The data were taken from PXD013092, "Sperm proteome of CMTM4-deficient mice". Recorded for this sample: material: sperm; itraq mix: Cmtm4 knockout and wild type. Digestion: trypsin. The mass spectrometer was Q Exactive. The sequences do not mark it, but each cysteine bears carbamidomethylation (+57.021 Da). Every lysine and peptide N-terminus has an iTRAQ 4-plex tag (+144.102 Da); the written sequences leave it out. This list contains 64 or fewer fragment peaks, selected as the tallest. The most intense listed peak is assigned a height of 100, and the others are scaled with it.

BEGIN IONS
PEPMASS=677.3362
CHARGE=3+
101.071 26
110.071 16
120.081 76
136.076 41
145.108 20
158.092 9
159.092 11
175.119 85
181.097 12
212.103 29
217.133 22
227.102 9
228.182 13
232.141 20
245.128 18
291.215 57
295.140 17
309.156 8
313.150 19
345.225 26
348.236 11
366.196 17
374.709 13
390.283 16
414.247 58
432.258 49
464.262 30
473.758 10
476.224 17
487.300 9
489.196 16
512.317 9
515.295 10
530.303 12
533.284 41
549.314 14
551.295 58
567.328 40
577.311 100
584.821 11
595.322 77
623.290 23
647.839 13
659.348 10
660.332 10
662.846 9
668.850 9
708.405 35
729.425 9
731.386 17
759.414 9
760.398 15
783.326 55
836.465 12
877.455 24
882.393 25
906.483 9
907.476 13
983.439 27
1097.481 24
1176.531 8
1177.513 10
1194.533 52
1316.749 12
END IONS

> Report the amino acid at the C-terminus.
Arginine, symbol R.

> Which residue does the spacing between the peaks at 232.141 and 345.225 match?
For a gap of 113.084, the match is leucine or isoleucine (L/I), with residue mass 113.084.

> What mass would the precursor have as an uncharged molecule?
2028.987 Da = 3 × (m/z − 1.00728).

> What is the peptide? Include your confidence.
1. SISYIQPNTVCFWDR - 99%

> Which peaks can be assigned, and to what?
175.119 is y1, 476.224 is y3, 623.290 is y4, 783.326 is y5, 882.393 is y6, 983.439 is y7, 1097.481 is y8, 1194.533 is y9, 232.141 is b1, 345.225 is b2, 432.258 is b3, 595.322 is b4, 708.405 is b5, 836.465 is b6, 158.092 is y1-NH3, 1176.531 is y9-H2O, 1177.513 is y9-NH3, 414.247 is b3-H2O, 577.311 is b4-H2O, 567.328 is a4, 212.103 is PN internal, 295.140 is PNT-H2O internal, 313.150 is PNT internal, 101.071 is immonium Q, 120.081 is immonium F, 136.076 is immonium Y, 159.092 is immonium W, 145.108 is tag ion

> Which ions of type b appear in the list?
b1, b2, b3, b4, b5 and b6.

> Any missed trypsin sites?
The peptide contains none.

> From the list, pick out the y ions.
y1, y3, y4, y5, y6, y7, y8 and y9.